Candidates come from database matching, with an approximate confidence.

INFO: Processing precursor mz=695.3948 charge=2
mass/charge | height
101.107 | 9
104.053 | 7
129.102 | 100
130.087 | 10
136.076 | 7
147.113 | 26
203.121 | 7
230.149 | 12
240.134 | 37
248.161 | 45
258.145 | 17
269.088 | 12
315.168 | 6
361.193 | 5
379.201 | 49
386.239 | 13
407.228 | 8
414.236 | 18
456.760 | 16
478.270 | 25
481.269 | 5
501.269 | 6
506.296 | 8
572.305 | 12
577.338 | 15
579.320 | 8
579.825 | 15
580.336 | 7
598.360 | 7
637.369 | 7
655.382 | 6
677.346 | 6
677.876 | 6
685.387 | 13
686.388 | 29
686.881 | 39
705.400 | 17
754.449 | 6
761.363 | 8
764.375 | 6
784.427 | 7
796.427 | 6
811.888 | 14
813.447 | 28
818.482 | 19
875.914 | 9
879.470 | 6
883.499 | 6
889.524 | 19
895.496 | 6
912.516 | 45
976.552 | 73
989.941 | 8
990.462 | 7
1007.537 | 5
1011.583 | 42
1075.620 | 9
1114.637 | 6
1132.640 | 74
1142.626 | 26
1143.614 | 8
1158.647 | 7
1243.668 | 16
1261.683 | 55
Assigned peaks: y1 147.113, y2 248.161, y3 379.201, y4 478.270, y5 577.338, y6 705.400, y7 818.482, y8 889.524, y9 976.552, y10 1075.620, y11 1132.640, y12 1261.683, b2 258.145, b3 315.168, b4 414.236, b5 501.269, b6 572.305, b7 685.387, b8 813.447, b8^2 407.228, b9 912.516, b9^2 456.760, b10 1011.583, b10^2 506.296, b11 1142.626, b12 1243.668, y1-18 129.102, y1-17 130.087, y3-18 361.193, y11-18 1114.637, b2-18 240.134, b8-17 796.427, b9-17 895.496, a1 101.107, a2 230.149, a4 386.239, parent-18^2 686.388, parent-17^2 686.881, imm(M) 104.053
Ranking: {"KEGVSALQVVMTK": "99%"}
Mods: none
Chemical formula: C60H108N16O19S
Calculated mass: 1388.7697 Da
Explained intensity: 84%
Protein match: DNA gyrase subunit B (gyrB, F0RGC0)
Position in protein: 89-101
Taxon: Cellulophaga lytica
Order not fixed by the main ion series: none

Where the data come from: Species in the dataset: Cellulophaga lytica and Pseudosulfitobacter pseudonitzschiae. The sample: material: cells from agar colonies; medium: RMAR agar (1.2% agar). The digest was prepared with trypsin. Precursors were fragmented using HCD; instrument: Orbitrap Exploris 480.